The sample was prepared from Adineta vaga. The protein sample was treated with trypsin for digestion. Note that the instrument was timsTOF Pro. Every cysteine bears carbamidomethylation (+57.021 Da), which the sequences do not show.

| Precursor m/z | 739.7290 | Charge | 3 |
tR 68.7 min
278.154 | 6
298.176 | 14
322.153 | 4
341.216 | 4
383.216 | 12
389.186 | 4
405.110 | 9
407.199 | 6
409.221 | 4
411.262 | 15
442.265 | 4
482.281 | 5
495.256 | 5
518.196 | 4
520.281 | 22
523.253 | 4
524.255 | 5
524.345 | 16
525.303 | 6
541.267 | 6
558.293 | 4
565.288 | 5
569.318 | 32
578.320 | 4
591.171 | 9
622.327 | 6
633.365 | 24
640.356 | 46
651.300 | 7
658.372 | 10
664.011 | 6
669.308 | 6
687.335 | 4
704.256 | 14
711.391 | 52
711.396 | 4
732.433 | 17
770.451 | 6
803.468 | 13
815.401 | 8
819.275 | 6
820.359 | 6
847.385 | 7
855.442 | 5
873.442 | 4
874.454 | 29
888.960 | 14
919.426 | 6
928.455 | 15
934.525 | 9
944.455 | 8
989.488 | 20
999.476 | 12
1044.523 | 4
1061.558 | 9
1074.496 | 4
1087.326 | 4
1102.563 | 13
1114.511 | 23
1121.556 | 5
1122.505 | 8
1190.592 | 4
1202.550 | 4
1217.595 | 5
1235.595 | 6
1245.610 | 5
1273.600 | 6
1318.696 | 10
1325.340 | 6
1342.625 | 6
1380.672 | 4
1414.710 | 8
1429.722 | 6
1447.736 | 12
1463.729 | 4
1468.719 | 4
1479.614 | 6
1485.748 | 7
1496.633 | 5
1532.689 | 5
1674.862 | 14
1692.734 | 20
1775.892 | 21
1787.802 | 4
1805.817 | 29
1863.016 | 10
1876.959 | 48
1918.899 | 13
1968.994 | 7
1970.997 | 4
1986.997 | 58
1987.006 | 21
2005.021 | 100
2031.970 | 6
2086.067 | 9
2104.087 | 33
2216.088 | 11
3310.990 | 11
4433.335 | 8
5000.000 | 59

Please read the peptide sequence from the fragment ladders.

Precursor m/z = 739.7290, charge = 3+, neutral mass = 2216.165 Da.

Starting from water plus a proton (19.018), the y series reads from the C-terminus:
y2 278.154: +259.136 = a gap that fits K + M (order open)
y3 407.199: +129.045 = E
y4 520.281: +113.082 = L/I
y5 633.365: +113.084 = L/I
y6 732.433: +99.068 = V
y7 803.468: +71.035 = A
y9 1061.558: +258.090 = perhaps E + E
y10 1190.592: +129.034 = E
y11 1318.696: +128.104 = K
y12 1447.736: +129.040 = E
y14 1674.862: +227.126 = a gap that fits A + R, or L/I + N, or Q + V (order open)
y16 1876.959: +202.097 = a gap that fits A + M, or T + T (order open)
y17 2005.021: +128.062 = Q
y18 2104.087: +99.066 = V
From the final y ion to the whole peptide (MH+): 113.09 = L/I

Series: b; read from: N-terminus; start: a proton (1.007):
b(n) 341.216: +340.209 = a gap that this step does not resolve
b(n) 442.265: +101.049 = T
b(n) 1414.710: +972.445 = a gap that this step does not resolve
b(n) 1485.748: +71.038 = A

Across the two ladders, b 442.265 to the complement of y 1674.862: 101.05 = T

The steps fix LVQTT<227.126>EKE<258.090>AVLLE<259.136>, where a mass stands for residues that they leave open. L is written for L/I.

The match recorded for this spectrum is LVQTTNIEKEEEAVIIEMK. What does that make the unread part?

227.126: NI, 227.127 by calculation
258.090: EE, 258.085 by calculation
259.136: MK, 259.135 by calculation
Calculated mass 2216.161 Da; observed 2216.165 Da.

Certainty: confident
Fragment assignments: {"2005.021": "y17+", "1876.959": "y16+", "2104.087": "y18+", "633.365": "y5+", "520.281": "y4+", "1987.006": "y17-H2O+", "732.433": "y6+", "1674.862": "y14+", "803.468": "y7+", "1447.736": "y12+", "1318.696": "y11+", "2086.067": "y18-H2O+", "1061.558": "y9+", "1414.710": "b12+", "1485.748": "b13+", "278.154": "y2+", "407.199": "y3+", "1429.722": "y12-H2O+", "525.303": "b5-H2O+", "442.265": "b4+", "389.186": "y3-H2O+", "1468.719": "b13-NH3+", "341.216": "b3+", "1190.592": "y10+", "1044.523": "y9-NH3+"}